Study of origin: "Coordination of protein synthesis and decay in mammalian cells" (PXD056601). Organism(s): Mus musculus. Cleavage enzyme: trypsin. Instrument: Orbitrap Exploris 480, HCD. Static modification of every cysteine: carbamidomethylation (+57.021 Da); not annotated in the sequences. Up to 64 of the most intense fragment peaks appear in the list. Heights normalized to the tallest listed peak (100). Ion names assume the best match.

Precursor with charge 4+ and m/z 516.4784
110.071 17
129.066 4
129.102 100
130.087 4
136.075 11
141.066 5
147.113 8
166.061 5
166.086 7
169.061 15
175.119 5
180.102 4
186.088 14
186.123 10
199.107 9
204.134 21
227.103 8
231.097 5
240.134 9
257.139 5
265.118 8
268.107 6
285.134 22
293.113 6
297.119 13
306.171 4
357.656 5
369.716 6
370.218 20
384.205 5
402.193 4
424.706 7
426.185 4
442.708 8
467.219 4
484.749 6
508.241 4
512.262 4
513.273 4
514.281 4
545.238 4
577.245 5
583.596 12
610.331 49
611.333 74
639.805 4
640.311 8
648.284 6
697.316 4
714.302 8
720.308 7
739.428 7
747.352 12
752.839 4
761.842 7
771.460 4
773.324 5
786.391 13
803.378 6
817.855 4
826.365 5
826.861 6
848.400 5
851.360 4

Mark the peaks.
110.07 [Imm-H], 129.10 [y1-H2O], 130.09 [y1-NH3], 147.11 [y1], 169.06 [b2-H2O], 186.12 [y2-H2O], 204.13 [y2], 297.12 [b3-H2O], 357.66 [y6++], 426.19 [y7++], 577.25 [y5], 583.60 [y15+++], 639.81 [y11++], 697.32 [y12++], 714.30 [y6], 752.84 [y13-H2O++], 761.84 [y13++], 817.86 [y14-NH3++], 826.37 [y14++], 826.86 [y14++ 13C], 851.36 [y7]

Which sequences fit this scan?
EGQPEEDGKEIHHEEDGK [very strong]

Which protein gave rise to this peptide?
High mobility group nucleosome-binding domain-containing protein 5 (Hmgn5, Q9JL35), residues 264 to 281.

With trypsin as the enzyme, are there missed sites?
1 missed: after K9.

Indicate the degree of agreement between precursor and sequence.
Using the theoretical m/z of 516.4792, one obtains an error of -1.5 ppm.

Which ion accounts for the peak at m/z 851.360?
m/z 851.360 = y7; the last 7 residues (HHEEDGK), charge 1+.